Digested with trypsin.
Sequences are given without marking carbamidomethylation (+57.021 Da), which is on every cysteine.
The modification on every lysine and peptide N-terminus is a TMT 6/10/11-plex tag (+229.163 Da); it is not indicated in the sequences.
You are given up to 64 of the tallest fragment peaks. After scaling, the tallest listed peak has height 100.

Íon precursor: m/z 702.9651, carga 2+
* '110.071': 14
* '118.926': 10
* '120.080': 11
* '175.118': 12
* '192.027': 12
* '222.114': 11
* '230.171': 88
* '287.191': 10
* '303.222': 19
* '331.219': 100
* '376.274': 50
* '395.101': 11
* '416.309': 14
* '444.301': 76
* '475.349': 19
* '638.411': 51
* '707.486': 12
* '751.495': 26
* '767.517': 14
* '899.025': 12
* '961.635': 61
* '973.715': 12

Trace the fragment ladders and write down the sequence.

Charge 2+ and m/z 702.9651 put the neutral mass of the precursor at 1403.916 Da.

y series, reading in from the C-terminus, initial value water plus a proton (19.018):
y1 376.274: +357.256 = K(+229.16)
y2 475.349: +99.075 = V
y3 638.411: +163.062 = Y
y4 751.495: +113.084 = L/I
y6 961.635: +210.140 = a gap (could be L/I + P, in either order)
Difference between MH+ and the last y ion: 443.29 = a gap (could be L/I + T, after taking off the terminal +229.16, in either order)

The b ions, taken from the N-terminus, build up from a proton (1.007):
b1 331.219: +330.212 = T with the terminal +229.16
b2 444.301: +113.082 = L/I
b ion 767.517: +323.216 = an unread stretch
Between the last b ion and the whole peptide (MH+ - H2O): 619.40 = an unread stretch

Partial sequence: TL{210.140}LYVK. L = Leu or Ile.

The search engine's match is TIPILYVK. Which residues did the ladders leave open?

- PI: calculated 210.137, observed 210.140
Total: 1403.916 Da calculated, 1403.916 Da from the precursor.

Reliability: 99%
Matched peaks: 230.17 [cleaved tag], 303.22 [a1], 331.22 [b1], 376.27 [y1], 416.31 [a2], 444.30 [b2], 475.35 [y2], 638.41 [y3], 751.50 [y4], 767.52 [b5], 961.64 [y6]